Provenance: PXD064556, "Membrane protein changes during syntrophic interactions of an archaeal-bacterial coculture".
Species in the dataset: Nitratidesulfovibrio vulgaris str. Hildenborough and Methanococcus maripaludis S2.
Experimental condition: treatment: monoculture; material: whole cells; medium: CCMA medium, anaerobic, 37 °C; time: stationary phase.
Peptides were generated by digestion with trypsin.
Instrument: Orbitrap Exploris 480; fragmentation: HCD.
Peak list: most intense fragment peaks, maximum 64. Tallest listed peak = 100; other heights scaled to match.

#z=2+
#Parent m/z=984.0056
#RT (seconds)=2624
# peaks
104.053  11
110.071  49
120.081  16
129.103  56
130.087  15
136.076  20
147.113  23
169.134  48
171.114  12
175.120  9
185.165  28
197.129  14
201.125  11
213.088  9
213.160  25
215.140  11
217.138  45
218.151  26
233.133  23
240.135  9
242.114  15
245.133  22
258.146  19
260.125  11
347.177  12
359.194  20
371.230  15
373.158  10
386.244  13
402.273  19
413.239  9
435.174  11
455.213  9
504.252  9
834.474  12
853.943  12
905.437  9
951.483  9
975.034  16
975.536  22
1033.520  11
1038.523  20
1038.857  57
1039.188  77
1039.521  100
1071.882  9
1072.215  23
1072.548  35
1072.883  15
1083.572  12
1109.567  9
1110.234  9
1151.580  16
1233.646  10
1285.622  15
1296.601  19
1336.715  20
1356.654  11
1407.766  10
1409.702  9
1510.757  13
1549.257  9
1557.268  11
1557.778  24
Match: M(ox)IPVTISEEAMVFINEK [probable, 90%]
Molecular formula: C87H143N19O28S2
Calculated mass: 1965.9791 Da
Precursor error: +8.9 ppm
Explained intensity: 19%
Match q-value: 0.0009
Source protein: Uncharacterized protein (HNP85_001693, A0A7J9S3K2)
Observed mass: 1965.997 Da
Order not shown by the fragments: M1-I2, P3-V4, S7-E9, A10-E16
Interpreted peaks:
y1	147.113
y8	951.483
y11	1296.601
y12	1409.702
y13	1510.757
y15²⁺	853.943
y1-H2O	129.103
y1-NH3	130.087
y2-H2O	258.146
b2-CH4SO	197.129
a2	233.133
imm(M)	104.053
imm(F)	120.081